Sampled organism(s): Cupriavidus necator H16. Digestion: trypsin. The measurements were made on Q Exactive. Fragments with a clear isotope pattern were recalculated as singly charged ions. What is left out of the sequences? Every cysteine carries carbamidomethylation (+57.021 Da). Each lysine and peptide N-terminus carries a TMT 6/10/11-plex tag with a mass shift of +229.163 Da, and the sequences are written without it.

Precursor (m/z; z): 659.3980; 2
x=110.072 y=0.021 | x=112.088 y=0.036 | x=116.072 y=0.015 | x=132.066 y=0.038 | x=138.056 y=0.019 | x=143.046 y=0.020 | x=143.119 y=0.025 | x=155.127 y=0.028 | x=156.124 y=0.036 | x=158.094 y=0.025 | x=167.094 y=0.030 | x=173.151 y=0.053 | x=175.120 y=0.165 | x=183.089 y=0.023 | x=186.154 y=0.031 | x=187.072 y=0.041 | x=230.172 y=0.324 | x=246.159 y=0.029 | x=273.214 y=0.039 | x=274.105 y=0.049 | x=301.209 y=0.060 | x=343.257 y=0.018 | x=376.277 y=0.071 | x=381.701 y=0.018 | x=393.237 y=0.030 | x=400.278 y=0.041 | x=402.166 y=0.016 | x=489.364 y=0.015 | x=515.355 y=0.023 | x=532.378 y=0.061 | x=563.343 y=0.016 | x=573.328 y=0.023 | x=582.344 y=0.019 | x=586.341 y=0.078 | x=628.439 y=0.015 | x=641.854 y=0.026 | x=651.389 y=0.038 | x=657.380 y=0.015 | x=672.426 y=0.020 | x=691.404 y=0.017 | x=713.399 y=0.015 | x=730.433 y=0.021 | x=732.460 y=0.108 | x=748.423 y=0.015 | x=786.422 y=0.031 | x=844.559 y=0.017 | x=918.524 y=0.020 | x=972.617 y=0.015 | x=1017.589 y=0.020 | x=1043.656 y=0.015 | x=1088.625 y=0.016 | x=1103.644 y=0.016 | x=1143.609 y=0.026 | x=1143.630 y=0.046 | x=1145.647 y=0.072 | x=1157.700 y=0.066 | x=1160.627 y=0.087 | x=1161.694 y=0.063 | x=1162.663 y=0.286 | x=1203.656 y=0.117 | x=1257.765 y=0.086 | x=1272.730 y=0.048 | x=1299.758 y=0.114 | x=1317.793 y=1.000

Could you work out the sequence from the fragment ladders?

Charge 2+ and m/z 659.3980 put the neutral mass of the precursor at 1316.781 Da.

y series | from C-terminus | start H2O + H+ (19.018):
y1 175.120: +156.102 = R
y2 532.378: +357.258 = K(+229.16)
y4 732.460: +200.082 = a gap (could be A + E, in either order)
y(n) 918.524: +186.064 = a gap (could be W, or A + D, or E + G, in either order)
y(n) 1017.589: +99.065 = V
MH+ minus the last y ion: 300.20 = A with the terminal +229.16

b ions read from the N-terminal end; the starting point is a proton (1.007):
b1 301.209: +300.202 = A with the terminal +229.16
b2 400.278: +99.069 = V
b(n) 586.341: +186.063 = a gap (could be W, or A + D, or E + G, in either order)
b(n) 657.380: +71.039 = A
b(n) 786.422: +129.042 = E
Taking water and the last b ion from MH+ leaves 513.36 = a gap (could be K(+229.16) + R, in either order)

The steps fix AV[186.063]AEKR, where a mass stands for residues that they leave open.

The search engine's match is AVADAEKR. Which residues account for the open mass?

AD weighs 186.064, for the gap of 186.063.
The peptide's calculated mass is 1316.782 Da.

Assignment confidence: confident
Peak assignments: precursor+ 1317.793, tag ion 230.172, y1+ 175.120, y4+ 732.460, b4+ 586.341, y2+ 532.378, b1+ 301.209, b2+ 400.278, a1+ 273.214, immonium R-NH3 112.088, b6+ 786.422, y1-NH3+ 158.094, y2-NH3+ 515.355, y6+ 918.524, y7+ 1017.589, b7-H2O++ 563.343, b5+ 657.380